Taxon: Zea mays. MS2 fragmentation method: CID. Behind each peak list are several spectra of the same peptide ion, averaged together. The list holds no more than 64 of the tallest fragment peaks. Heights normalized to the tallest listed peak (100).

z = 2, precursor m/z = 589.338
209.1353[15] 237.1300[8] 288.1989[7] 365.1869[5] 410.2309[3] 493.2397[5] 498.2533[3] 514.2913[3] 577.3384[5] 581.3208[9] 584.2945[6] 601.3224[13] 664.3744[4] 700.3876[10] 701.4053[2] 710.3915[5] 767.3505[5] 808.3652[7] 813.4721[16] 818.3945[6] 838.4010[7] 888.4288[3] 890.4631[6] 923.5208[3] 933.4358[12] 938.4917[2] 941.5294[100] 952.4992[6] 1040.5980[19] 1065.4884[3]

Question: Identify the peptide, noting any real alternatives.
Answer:
- HVQLVSPELR: 0.99

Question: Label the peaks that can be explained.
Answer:
m/z 288.1989: y2
m/z 514.2913: y4
m/z 601.3224: y5
m/z 700.3876: y6
m/z 813.4721: y7
m/z 941.5294: y8
m/z 1040.5980: y9
m/z 237.1300: b2
m/z 365.1869: b3
m/z 577.3384: b5
m/z 664.3744: b6
m/z 890.4631: b8
m/z 584.2945: y5-NH3
m/z 923.5208: y8-H2O
m/z 209.1353: a2

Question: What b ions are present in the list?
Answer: b2, b3, b5, b6 and b8.

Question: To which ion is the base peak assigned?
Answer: The peak at m/z 941.5294 is assigned to y8, which represents the last 8 residues (QLVSPELR), charge 1+.

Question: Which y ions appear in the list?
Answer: y2, y4, y5, y6, y7, y8 and y9.